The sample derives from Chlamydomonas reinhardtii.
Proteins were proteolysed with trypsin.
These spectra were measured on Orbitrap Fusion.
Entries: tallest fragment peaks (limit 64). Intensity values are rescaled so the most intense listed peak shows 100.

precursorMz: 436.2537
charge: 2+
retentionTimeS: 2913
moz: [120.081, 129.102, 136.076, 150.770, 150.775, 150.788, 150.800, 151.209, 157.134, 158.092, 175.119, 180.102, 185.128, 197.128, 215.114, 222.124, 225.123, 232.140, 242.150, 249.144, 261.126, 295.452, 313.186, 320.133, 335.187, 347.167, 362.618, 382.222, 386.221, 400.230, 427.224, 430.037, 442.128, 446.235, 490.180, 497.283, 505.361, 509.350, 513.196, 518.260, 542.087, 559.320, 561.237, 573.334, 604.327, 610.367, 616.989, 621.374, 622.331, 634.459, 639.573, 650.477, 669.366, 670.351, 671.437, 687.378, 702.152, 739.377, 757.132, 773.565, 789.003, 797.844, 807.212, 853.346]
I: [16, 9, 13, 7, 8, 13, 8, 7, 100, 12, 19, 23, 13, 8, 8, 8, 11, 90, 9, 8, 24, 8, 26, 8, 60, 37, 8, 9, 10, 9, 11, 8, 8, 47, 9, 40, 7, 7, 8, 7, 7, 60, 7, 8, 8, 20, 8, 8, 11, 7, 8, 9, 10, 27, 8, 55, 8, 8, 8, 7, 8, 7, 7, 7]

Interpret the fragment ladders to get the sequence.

For the precursor at m/z 436.2537 in charge state 2+, the neutral mass is 870.493 Da.

From the C-terminus, the y series, with water plus one proton (19.018) as its origin:
y1 175.119: +156.101 = R
y2 232.140: +57.021 = G
y3 347.167: +115.027 = D
y4 446.235: +99.068 = V
y5 559.320: +113.085 = L/I
y6 687.378: +128.058 = Q
Subtracting the last y ion from MH+: 184.12 = a gap (could be A + L/I, in either order)

b ladder from the N-terminus, baseline proton = 1.007:
b2 185.128: +184.121 = a gap (could be A + L/I, in either order)
b3 313.186: +128.058 = Q

Together the steps give [184.121]QLVDGR, with each open stretch written as its mass. Leu and Ile weigh the same, so both are written L.

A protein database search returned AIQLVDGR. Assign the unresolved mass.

184.121 = AI (calculated 184.121)
Calculated mass 870.492 Da; observed 870.493 Da.

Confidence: confident, 99%
Peak annotations: 157.13 [a2], 232.14 [y2], 335.19 [y6-H2O^2+], 559.32 [y5], 687.38 [y6], 446.24 [y4], 347.17 [y3], 670.35 [y6-NH3], 313.19 [b3], 175.12 [y1], 185.13 [b2], 158.09 [y1-NH3], 669.37 [y6-H2O], 242.15 [internal IQ], 215.11 [y2-NH3]